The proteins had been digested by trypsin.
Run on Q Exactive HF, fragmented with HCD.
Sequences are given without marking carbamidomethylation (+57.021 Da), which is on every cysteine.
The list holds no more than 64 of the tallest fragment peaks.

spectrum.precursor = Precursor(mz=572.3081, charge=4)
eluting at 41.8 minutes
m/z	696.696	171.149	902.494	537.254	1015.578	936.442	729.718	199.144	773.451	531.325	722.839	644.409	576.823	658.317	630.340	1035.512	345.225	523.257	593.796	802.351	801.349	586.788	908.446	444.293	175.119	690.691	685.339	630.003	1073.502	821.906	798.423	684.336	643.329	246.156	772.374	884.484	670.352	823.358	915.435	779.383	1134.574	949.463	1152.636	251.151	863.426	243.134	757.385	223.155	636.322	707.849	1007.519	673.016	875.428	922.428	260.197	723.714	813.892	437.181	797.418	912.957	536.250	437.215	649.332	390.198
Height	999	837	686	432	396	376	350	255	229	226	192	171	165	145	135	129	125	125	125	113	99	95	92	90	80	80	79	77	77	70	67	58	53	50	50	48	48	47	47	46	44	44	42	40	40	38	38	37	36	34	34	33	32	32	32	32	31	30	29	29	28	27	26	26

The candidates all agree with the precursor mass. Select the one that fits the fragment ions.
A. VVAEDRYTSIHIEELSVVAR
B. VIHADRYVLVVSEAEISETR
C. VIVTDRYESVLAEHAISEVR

The answer is A, VVAEDRYTSIHIEELSVVAR.

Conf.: 99%
Identified fragments:
  175.119 y1
  246.156 y2
  345.225 y3
  444.293 y4
  531.325 y5
  644.409 y6
  773.451 y7
  902.494 y8
  1015.578 y9
  1152.636 y10
  576.823 y10(2+)
  630.003 y16(3+)
  673.016 y17(3+)
  696.696 y18(3+)
  729.718 y19(3+)
  199.144 b2
  670.352 b6
  1134.574 b10
  636.322 b11(2+)
  757.385 b13(2+)
  821.906 b14(2+)
  884.484 y8-18
  912.957 b16-18(2+)
  171.149 a2
  223.155 internal IH-28
  243.134 internal IE
  251.151 internal IH
  536.250 internal DRYT
  630.340 y16(3+)+i
Likely interfering peptide: RTGAQDGDIIFFGADK, 3+, precursor 570.95. Ions: y4 390.198, y6 684.336, y7 797.418, b8 801.349